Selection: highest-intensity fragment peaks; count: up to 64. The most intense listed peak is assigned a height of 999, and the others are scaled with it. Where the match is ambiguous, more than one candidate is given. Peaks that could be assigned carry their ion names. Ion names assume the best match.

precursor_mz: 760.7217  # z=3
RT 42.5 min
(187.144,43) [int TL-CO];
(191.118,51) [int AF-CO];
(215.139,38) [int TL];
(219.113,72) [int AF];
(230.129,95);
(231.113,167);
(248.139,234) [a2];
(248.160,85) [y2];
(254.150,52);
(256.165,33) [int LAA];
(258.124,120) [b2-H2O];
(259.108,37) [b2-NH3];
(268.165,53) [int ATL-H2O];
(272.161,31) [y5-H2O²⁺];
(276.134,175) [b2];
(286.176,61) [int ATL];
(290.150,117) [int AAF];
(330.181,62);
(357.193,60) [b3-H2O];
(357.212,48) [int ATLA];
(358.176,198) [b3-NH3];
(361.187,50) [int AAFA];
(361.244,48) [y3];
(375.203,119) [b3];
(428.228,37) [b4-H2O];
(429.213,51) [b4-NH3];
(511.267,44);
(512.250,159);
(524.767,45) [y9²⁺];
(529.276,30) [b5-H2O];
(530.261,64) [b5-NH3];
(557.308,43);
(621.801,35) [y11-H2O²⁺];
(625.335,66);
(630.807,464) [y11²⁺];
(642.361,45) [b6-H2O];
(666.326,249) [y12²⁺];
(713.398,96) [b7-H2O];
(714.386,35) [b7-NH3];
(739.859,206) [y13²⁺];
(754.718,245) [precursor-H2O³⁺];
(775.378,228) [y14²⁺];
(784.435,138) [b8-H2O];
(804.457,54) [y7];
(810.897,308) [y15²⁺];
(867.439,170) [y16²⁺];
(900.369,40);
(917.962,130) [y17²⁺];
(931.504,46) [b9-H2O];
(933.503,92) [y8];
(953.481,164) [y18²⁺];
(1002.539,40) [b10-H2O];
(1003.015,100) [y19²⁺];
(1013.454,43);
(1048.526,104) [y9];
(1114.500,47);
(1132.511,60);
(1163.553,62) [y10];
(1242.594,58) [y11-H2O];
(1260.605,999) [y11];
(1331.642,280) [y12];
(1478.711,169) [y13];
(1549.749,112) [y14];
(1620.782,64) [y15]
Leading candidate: QFVATLAAFAPDDESRAELTK
How sure: confident, 99%
Runners-up: n/a
PTMs: none
Calculated mass: 2279.1434 Da
Error: -0.0 ppm
Share of listed intensity explained: 88%
Bond coverage: 15 of 20
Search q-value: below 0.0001
Protein match: NADPH--cytochrome P450 reductase (cprA, G0S5R5)
Protein positions: 493-513
Order taken from the database: Q1-F2, S15-E18, T20-K21

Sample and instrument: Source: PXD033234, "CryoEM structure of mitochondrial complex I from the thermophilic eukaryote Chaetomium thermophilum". Material from Thermochaetoides thermophila was analysed. Sample conditions: material: purified mitochondrial complex I. Peptides were generated by digestion with trypsin. Acquired on Orbitrap Fusion Lumos with HCD.